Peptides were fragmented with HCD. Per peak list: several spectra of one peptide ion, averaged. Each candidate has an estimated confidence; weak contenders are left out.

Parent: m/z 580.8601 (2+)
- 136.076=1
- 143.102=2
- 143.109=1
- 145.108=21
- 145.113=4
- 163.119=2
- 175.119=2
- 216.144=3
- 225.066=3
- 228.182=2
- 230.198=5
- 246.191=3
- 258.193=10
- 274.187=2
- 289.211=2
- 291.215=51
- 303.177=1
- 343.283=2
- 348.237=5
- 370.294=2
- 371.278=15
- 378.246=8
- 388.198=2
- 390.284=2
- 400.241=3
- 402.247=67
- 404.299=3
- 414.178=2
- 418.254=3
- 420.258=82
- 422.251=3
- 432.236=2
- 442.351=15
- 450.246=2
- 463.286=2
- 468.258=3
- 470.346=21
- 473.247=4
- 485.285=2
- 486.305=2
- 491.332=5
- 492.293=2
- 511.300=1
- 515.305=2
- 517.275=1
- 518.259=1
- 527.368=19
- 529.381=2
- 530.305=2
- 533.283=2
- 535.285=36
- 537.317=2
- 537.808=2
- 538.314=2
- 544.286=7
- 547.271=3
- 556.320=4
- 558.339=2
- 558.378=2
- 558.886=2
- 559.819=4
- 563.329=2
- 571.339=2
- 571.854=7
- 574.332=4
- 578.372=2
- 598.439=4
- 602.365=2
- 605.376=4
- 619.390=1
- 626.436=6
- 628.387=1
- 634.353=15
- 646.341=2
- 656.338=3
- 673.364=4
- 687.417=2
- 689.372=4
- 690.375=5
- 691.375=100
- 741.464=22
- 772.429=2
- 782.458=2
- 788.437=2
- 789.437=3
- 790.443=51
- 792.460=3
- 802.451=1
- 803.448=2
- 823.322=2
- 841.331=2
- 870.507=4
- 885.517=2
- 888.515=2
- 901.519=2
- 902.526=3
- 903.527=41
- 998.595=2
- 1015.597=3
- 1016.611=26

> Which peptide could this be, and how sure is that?
- (itraq4)-LLVGVDEK(itraq4) (99%)

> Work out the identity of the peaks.
691.375 [y5] | 420.258 [y2] | 402.247 [y2-H2O] | 790.443 [y6] | 291.215 [y1] | 903.527 [y7] | 535.285 [y3] | 741.464 [b6] | 470.346 [b3] | 145.108 [intact tag] | 527.368 [b4] | 634.353 [y4] | 442.351 [a3] | 371.278 [b2] | 258.193 [b1] | 571.854 [p-H2O++] | 626.436 [b5] | 230.198 [a1] | 673.364 [y5-H2O] | 870.507 [b7] | 598.439 [a5] | 772.429 [y6-H2O] | 274.187 [y1-NH3] | 885.517 [y7-H2O] | 343.283 [a2] | 518.259 [y3-NH3] | 517.275 [y3-H2O]

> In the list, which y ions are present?
y1, y2, y3, y4, y5, y6 and y7.